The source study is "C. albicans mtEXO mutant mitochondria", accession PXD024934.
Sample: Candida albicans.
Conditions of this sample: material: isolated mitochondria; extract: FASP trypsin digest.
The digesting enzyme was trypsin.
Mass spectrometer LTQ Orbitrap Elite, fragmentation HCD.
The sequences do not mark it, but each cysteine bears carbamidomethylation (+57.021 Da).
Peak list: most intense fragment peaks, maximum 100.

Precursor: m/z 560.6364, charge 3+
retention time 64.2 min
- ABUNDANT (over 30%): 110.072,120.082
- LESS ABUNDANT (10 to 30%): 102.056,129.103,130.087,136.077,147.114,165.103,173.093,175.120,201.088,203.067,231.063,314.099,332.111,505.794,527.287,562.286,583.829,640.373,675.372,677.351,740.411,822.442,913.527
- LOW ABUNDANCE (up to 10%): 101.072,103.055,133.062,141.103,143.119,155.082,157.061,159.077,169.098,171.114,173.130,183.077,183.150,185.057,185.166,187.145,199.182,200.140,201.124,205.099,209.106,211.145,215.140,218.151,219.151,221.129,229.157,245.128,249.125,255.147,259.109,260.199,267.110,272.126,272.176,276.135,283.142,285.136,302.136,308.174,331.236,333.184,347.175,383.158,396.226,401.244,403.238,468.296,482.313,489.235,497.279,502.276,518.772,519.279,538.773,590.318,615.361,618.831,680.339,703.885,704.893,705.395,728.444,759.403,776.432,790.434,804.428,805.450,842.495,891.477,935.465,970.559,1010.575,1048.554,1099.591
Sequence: EAAELLHDRYPLPR - 99%
Explained intensity: 26%
Bonds covered: 9 of 13
From protein: Protein transport protein SEC23 (SEC23, Q5A455)
Location: 685-698
Annotated peaks: 102.056 -> a1, 110.072 -> H immonium, 136.077 -> Y immonium, 173.093 -> a2, 175.120 -> y1, 183.077 -> b2-H2O, 201.088 -> b2, 255.147 -> y2-NH3, 272.126 -> b3, 272.176 -> y2, 383.158 -> b4-H2O, 401.244 -> y6++, 482.313 -> y4, 518.772 -> y8-NH3++, 527.287 -> y8++, 583.829 -> y9++, 640.373 -> y10++, 704.893 -> y11++, 705.395 -> y11++ M+1, 740.411 -> y12++